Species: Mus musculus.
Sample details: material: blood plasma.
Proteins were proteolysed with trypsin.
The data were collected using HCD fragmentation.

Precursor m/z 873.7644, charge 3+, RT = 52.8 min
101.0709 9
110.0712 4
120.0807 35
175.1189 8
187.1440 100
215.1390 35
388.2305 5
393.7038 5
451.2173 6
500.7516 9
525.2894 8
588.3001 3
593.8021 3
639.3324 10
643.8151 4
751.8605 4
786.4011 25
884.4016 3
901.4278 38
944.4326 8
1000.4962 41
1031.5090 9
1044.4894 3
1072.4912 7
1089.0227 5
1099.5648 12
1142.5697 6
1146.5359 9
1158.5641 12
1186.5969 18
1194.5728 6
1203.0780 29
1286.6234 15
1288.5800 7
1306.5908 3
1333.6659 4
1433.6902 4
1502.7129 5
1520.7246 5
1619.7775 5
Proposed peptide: TILDDLRTDDQFSVVDFNHNVR (prob. 99%)
PTMs: none | Precursor mass error: -0.4 ppm | Matched intensity: 93% | Bonds covered: 15 of 21 | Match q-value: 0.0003 | Protein match: Inter-alpha-trypsin inhibitor heavy chain H2 (Itih2, Q61703) | Organism: Mus musculus
Assigned peaks:
187.1440	a2
1000.4962	y8
901.4278	y7
120.0807	immonium F
215.1390	b2
1203.0780	y20++
786.4011	y6
1186.5969	y10
1286.6234	b11
1099.5648	y9
1158.5641	b10
639.3324	y5
1031.5090	y17++
1146.5359	y19++
101.0709	immonium Q
500.7516	y8++
525.2894	y4
175.1189	y1
451.2173	y7++
1194.5728	y20-NH3++
388.2305	y3
1502.7129	b13-H2O
393.7038	y6++
1520.7246	b13
1089.0227	y18++
1619.7775	b14
110.0712	immonium H
1333.6659	y11
643.8151	b11++
1433.6902	b12
751.8605	b13-H2O++
593.8021	y10++
884.4016	y7-NH3